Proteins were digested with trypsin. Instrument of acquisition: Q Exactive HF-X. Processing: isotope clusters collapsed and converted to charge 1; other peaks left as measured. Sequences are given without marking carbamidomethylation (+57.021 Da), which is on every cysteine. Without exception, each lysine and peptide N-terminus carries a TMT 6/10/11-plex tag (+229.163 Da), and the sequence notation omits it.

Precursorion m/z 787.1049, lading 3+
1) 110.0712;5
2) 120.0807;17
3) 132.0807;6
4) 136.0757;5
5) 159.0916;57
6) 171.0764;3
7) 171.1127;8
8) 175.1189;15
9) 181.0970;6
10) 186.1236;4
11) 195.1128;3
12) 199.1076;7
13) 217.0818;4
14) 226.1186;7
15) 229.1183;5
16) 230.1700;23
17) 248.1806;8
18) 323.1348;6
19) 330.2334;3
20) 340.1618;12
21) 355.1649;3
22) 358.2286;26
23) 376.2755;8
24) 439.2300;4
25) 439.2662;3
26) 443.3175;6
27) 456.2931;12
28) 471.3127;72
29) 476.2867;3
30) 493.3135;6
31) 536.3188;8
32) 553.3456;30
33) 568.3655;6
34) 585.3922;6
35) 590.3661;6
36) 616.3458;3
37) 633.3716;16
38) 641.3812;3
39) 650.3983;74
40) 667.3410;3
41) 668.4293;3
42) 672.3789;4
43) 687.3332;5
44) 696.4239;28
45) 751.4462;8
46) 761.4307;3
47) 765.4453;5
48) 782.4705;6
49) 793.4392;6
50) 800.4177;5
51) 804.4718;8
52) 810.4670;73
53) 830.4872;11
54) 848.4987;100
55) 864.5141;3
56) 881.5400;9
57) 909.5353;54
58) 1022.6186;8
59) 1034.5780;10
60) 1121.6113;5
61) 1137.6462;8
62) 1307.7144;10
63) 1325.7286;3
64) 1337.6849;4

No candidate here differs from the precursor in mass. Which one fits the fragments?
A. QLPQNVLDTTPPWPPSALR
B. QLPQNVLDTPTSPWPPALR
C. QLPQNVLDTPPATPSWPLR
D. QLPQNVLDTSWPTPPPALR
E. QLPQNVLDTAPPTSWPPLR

D, which is QLPQNVLDTSWPTPPPALR. Number of matched b and y ions: 11 for A, 13 for B, 11 for C, 18 for D and 11 for E.

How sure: 0.99
Fragment matches: W immonium = 159.0916, internal PT-CO = 171.1127, y1 = 175.1189, internal PT-H2O = 181.0970, internal PP = 195.1128, internal PT = 199.1076, internal DT = 217.0818, internal PQ = 226.1186, internal LD = 229.1183, tag ion = 230.1700, a1 = 330.2334, internal PQN = 340.1618, b1 = 358.2286, internal PQNV = 439.2300, y4-NH3 = 439.2662, a2 = 443.3175, y4 = 456.2931, b2 = 471.3127, internal PPPAL = 476.2867, y5-NH3 = 536.3188, y5 = 553.3456, b3 = 568.3655, y6-NH3 = 633.3716, y6 = 650.3983, internal PQNVLD = 667.3410, a4 = 668.4293, b4 = 696.4239, y7 = 751.4462, a5 = 782.4705, b5-NH3 = 793.4392, b5 = 810.4670, y8-H2O = 830.4872, y8 = 848.4987, a6 = 881.5400, b6 = 909.5353, b7 = 1022.6186, y9 = 1034.5780, y10 = 1121.6113, b8 = 1137.6462, b10-H2O = 1307.7144, b10 = 1325.7286, y12 = 1337.6849